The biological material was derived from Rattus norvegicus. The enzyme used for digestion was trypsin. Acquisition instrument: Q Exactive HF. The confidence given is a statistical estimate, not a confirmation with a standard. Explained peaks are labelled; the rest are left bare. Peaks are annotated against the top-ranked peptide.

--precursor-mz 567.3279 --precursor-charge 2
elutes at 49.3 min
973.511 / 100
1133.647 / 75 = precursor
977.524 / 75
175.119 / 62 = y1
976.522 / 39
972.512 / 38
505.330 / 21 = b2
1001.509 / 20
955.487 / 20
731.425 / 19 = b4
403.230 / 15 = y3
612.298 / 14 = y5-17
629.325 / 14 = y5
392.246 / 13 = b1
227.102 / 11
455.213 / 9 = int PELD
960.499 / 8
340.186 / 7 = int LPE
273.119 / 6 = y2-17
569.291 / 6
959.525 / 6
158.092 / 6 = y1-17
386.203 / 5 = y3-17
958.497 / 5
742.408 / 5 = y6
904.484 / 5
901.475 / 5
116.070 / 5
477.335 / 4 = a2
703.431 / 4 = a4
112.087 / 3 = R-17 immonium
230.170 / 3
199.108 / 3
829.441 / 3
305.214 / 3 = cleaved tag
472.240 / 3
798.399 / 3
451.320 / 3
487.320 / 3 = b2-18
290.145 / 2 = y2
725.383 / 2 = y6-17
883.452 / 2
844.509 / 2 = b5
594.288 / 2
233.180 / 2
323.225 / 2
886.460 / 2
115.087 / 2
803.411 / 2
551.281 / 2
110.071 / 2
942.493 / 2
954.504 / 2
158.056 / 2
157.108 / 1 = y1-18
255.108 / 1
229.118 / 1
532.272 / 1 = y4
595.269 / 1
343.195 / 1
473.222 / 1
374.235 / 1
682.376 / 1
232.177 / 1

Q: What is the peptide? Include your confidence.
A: (tmtpro)-SLPELDR
How sure: 99%

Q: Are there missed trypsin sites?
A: Missed cleavages: none.

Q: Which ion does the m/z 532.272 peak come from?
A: m/z 532.272: y4, the last 4 residues (ELDR), charge 1+.